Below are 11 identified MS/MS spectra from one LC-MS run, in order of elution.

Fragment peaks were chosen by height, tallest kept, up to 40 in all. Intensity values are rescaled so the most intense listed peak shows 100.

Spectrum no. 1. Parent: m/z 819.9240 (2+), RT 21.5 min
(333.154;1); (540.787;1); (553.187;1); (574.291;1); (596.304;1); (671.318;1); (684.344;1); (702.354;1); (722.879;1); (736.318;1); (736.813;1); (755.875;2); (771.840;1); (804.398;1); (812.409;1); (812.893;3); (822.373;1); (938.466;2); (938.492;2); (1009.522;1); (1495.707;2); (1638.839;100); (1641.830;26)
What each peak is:
574.29: y5
702.35: y6 +Q
938.49: y8 +HV
1009.52: y9 +A
540.79: y10^2+ +A
755.88: y14^2+
684.34: b7-NH3
1638.84: precursor
Top candidate: KLGEMAAHVQAAEQR (90%)
Source protein: Localization factor PodJL (podJ, B8GXA0)

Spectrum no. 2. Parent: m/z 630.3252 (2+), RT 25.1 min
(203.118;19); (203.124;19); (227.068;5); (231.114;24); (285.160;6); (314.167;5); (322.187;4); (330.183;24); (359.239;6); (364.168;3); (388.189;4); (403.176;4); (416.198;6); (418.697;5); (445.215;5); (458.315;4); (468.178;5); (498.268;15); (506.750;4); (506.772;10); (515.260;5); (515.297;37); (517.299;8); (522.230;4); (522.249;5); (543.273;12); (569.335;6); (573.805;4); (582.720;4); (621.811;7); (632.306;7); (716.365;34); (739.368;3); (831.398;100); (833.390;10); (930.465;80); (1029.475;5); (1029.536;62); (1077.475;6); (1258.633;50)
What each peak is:
515.30: y5
716.37: y7 +SN
831.40: y8 +D
416.20: y8^2+
930.47: y9 +V
1029.54: y10 +V
515.26: y10^2+
231.11: b2 +VM
330.18: b3 +V
498.27: y5-NH3
506.75: y10-NH3^2+
203.12: a2
621.81: precursor-NH3^2+
314.17: internal-VVD
Top candidate: VMVVDSNPATAR (90%)
Source protein: Two-component receiver protein CleD (cleD, A0A0H3CCM2)

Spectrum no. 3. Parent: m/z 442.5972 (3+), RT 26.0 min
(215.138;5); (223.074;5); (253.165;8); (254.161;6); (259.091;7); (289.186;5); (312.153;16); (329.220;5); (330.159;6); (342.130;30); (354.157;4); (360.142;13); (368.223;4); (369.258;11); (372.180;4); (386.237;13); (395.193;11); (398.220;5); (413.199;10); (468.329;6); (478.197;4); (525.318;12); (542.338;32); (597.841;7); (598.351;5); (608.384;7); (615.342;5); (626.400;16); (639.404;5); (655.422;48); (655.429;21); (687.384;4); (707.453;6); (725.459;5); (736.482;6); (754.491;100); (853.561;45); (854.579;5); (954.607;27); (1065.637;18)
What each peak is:
289.19: y3 +AAK
386.24: y4 +P
542.34: y5 +R
655.42: y6 +I
754.49: y7 +V
853.56: y8 +V
954.61: y9 +T
372.18: b3 +LEE
525.32: y5-NH3
1065.64: y10-H2O
597.84: y11-H2O^2+
215.14: a2
254.16: internal-RP
259.09: internal-EE
369.26: internal-VIR
468.33: internal-VVIR
Top candidate: LEETVVIRPAAK (99%)
Source protein: Methane oxygenase, PmoA family (CCNA_01600, A0A0H3C711)

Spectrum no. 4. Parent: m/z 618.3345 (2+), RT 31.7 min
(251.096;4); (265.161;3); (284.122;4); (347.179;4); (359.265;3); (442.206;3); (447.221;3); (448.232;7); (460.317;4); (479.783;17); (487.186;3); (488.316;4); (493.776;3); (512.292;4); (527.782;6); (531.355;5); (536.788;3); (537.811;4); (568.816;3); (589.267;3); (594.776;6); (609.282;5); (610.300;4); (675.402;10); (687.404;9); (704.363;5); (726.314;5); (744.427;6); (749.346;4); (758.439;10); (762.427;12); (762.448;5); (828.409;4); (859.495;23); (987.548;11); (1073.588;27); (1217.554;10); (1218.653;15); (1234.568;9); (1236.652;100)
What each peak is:
488.32: y4
687.40: y6 +AQ
758.44: y7 +A
859.50: y8 +T
987.55: y9 +Q
Top candidate: FTQTAAQLLDK (99%)
Source protein: ADP-heptose--LPS heptosyltransferase (CCNA_00390, A0A0H3C4G4)

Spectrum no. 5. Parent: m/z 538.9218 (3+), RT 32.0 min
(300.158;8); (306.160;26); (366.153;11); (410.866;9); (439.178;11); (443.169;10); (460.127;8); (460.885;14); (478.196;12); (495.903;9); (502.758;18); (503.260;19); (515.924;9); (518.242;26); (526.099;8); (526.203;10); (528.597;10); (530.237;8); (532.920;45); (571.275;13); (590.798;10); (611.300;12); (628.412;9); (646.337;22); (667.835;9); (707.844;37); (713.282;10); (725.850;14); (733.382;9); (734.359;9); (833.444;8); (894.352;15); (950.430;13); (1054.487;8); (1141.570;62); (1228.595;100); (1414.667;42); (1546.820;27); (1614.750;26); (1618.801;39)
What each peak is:
502.76: y8^2+
1141.57: y9 +H
1228.60: y10 +S
1414.67: y11 +W
707.84: y11^2+
734.36: y12-H2O^2+
894.35: b7-H2O
532.92: precursor-H2O^3+
1614.75: precursor
526.20: internal-SHWD
503.26: y8^2+ M+1
Top candidate: EAWSHWDGRFPAR (90%)
Source protein: N-succinylarginine dihydrolase 2 (astB2, Q9A7W1)

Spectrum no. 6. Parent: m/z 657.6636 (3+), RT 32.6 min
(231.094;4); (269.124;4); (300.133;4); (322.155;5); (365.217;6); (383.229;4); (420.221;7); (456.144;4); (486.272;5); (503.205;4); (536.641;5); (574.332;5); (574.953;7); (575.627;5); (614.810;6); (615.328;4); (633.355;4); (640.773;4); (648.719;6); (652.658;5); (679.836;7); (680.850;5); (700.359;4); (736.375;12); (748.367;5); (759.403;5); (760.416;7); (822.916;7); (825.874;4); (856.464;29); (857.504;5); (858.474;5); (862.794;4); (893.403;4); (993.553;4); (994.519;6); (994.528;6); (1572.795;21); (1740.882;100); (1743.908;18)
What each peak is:
574.33: y5
759.40: y8 +GAG
856.46: y9 +P
679.84: y13^2+
736.38: y14^2+ +L
1572.80: y15 +T
1740.88: y17 +PA
231.09: b2 +TE
420.22: y9-NH3^2+
383.23: internal-PATL
503.21: internal-MAYH
Top candidate: TEPATLMAYHPGAGSLAQR (90%)
Source protein: ARO8 family aminotransferase/HTH DNA-binding protein (CCNA_03215, A0A0H3CE95)

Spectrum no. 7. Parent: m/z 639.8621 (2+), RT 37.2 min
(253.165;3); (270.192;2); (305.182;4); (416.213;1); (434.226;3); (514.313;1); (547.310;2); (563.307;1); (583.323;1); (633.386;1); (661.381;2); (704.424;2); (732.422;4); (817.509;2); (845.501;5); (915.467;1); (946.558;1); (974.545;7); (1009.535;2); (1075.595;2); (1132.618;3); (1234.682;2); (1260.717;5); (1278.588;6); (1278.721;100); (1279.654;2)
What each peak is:
305.18: y3 +TGK
434.23: y4 +E
547.31: y5 +L
1009.54: y9
583.32: y10^2+ +R
270.19: b2 +LR
514.31: b4 +PF
661.38: b5 +F
732.42: b6 +A
845.50: b7 +L
974.55: b8 +E
1075.60: b9 +T
1132.62: b10 +G
416.21: y4-H2O
253.17: b2-NH3
633.39: a5
704.42: a6
817.51: a7
1278.72: precursor
Top candidate: LRPFFALETGK (99%)
Source protein: Dimethylallyltransferase/geranyltranstransferase (CCNA_02150, A0A0H3C9P5)

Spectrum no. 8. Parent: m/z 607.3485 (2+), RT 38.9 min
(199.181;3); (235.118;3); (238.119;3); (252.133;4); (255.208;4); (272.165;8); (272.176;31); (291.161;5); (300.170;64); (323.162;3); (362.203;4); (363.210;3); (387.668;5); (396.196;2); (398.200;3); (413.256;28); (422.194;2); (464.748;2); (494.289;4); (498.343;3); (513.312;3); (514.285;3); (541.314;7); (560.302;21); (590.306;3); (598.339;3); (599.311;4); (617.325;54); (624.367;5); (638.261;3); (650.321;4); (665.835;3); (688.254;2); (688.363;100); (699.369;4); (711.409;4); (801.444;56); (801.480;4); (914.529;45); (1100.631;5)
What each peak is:
362.20: y4
560.30: y6 +PT
617.33: y7 +G
688.36: y8 +A
801.44: y9 +I
914.53: y10 +L
300.17: b2 +IW
413.26: b3 +L
599.31: y7-H2O
272.18: a2
598.34: precursor-H2O^2+
Top candidate: IWLIAGPTASGK (99%)
Source protein: tRNA dimethylallyltransferase (miaA, B8GXU1)

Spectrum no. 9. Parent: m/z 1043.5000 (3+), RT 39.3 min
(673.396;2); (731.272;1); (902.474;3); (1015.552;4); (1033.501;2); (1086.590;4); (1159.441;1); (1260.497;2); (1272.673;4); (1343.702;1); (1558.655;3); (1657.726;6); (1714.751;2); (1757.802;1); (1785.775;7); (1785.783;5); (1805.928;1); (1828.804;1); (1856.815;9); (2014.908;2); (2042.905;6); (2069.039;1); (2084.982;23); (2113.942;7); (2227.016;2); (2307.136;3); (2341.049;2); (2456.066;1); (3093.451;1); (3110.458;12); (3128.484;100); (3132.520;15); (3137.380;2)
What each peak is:
673.40: y6
902.47: y8 +ND
1015.55: y9 +L
1086.59: y10 +A
1272.67: y11 +W
1343.70: y12 +A
731.27: b6
1159.44: b10
1260.50: b11 +T
1558.66: b14 +LGQ
1657.73: b15 +V
1714.75: b16 +G
1785.78: b17 +A
1856.82: b18 +A
2042.91: b19 +W
2113.94: b20 +A
2227.02: b21 +L
2341.05: b22 +N
2456.07: b23 +D
2014.91: a19
3128.48: precursor
Top candidate: YEDHDAYGAHTLGQVGAAWALNDNATVLR (90%)
Source protein: Vitamin B12 receptor (CCNA_01826, A0A0H3C7I0)

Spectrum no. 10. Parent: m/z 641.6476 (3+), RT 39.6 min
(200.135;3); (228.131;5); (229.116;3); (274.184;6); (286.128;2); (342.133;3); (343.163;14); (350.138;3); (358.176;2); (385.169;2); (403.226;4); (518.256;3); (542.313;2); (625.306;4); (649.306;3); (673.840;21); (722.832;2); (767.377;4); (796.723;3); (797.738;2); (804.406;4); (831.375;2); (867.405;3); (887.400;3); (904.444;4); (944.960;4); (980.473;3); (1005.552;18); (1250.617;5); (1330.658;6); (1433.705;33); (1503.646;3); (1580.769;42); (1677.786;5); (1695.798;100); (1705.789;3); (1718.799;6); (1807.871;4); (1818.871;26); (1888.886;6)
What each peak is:
274.18: y2 +VR
403.23: y3 +E
518.26: y4 +D
1005.55: y8
625.31: y10^2+ +ED
673.84: y11^2+ +P
1433.71: y12 +S
1580.77: y13 +F
1695.80: y14 +D
228.13: b2 +NL
343.16: b3 +D
804.41: y6-NH3
1677.79: y14-H2O
1503.65: b13-NH3
229.12: internal-LD
Top candidate: NLDFSPEDLAFRDEVR (99%)
Source protein: Acyl-CoA dehydrogenase (CCNA_01368, A0A0H3C7R5)

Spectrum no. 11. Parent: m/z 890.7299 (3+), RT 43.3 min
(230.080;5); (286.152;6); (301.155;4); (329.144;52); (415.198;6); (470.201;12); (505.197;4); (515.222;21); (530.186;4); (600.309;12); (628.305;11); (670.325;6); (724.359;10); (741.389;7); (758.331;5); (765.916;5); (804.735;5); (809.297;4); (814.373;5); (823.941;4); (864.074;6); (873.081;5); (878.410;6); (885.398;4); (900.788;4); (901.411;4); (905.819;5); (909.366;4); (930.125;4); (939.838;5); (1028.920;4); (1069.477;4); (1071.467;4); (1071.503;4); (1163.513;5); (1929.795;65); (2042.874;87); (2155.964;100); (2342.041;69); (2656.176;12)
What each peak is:
909.37: y7
670.33: y11^2+
885.40: y15^2+
1929.80: y16 +C(+57.02)
2042.87: y17 +I
2155.96: y18 +L
2342.04: y19 +W
814.37: y20^3+ +V
230.08: b2 +DN
329.14: b3 +V
515.22: b4 +W
628.31: b5 +L
741.39: b6 +I
901.41: b7 +C(+57.02)
724.36: b6-NH3
1069.48: b9-H2O
301.16: a3
Top candidate: DNVWLIC(+57.02)DADEGLLFDEDHEHK (90%)
Source protein: UPF0301 protein CCNA_03506 (CCNA_03506, B8H5C6)

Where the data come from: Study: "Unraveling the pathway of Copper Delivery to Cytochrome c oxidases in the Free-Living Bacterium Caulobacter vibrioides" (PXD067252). The biological source of the sample is Caulobacter vibrioides NA1000. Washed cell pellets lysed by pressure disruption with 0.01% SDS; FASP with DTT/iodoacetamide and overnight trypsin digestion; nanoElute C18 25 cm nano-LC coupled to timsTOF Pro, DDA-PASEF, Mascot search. Sample details: strain: NA1000; material: whole cells. Proteins were subjected to digestion with trypsin. The data come from timsTOF Pro.